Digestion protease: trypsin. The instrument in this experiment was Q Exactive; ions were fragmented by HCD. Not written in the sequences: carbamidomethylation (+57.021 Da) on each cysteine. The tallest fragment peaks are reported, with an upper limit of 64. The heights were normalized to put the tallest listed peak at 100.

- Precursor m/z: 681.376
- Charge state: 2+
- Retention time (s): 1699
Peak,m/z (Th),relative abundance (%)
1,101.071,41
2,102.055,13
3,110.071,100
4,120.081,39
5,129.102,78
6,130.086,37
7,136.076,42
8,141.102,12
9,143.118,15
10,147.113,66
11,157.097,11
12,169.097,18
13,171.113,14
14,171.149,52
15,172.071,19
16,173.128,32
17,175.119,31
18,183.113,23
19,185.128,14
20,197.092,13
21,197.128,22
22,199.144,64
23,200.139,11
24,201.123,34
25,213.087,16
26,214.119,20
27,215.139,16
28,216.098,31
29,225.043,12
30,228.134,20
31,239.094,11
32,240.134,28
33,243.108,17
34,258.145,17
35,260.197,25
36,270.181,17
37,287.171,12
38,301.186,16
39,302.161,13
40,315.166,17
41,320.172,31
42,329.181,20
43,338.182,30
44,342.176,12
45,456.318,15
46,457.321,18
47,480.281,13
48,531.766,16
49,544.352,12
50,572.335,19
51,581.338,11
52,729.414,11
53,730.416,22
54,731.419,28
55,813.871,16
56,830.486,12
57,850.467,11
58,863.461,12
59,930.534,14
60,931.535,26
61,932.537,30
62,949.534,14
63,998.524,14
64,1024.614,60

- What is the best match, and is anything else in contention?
  VNQAVQELGYIK
Chance of being right: 0.99
Not ruled out: none

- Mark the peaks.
  - 101.071: Q immonium
- 102.055: E immonium
- 129.102: y1-H2O
- 130.086: y1-NH3
- 136.076: Y immonium
- 147.113: y1
- 197.092: b2-NH3
- 214.119: b2
- 260.197: y2
- 342.176: b3
- 480.281: y4
- 850.467: y7
- 949.534: y8

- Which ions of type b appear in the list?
  b2 and b3.

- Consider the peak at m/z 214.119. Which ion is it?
  The peak at m/z 214.119 belongs to b2, i.e. the first 2 residues (VN), charge 1+.

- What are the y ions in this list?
  y1, y2, y4, y7 and y8.

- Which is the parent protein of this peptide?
  Maltose regulon regulatory protein MalI (malI, B6ELY3), residues 40 to 51.